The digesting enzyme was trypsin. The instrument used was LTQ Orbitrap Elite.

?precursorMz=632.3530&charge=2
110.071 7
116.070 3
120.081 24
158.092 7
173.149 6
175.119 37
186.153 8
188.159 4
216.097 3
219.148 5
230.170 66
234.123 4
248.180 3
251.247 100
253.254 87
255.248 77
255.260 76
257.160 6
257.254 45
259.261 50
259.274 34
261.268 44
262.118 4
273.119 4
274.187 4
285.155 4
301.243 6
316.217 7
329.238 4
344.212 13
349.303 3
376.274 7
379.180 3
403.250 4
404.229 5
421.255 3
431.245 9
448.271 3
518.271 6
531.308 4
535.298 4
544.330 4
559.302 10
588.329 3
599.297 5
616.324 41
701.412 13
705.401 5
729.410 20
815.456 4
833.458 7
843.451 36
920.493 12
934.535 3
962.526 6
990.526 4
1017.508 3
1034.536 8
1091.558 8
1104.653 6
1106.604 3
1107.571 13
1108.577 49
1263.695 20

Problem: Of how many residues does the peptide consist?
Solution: 9 amino acid residues.

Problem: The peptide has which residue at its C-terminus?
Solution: Arginine [R].

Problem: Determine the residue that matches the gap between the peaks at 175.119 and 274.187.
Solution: gap=99.068; residue=valine (V); residue mass=99.068

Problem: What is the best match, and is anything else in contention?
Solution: (+229.16)-NSQGLNFVR
Confidence: 99%

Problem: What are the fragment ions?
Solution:
175.119,y(1)
274.187,y(2)
421.255,y(3)
535.298,y(4)
705.401,y(6)
833.458,y(7)
920.493,y(8)
344.212,b(1)
431.245,b(2)
559.302,b(3)
616.324,b(4)
729.410,b(5)
843.451,b(6)
990.526,b(7)
158.092,y(1)-NH3
257.160,y(2)-NH3
404.229,y(3)-NH3
518.271,y(4)-NH3
599.297,b(4)-NH3
316.217,a(1)
403.250,a(2)
531.308,a(3)
588.329,a(4)
701.412,a(5)
815.456,a(6)
962.526,a(7)
1263.695,precursor
273.119,internal SQG
285.155,internal GLN
120.081,immonium F
230.170,tag ion

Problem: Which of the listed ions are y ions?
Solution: y1, y2, y3, y4, y6, y7 and y8.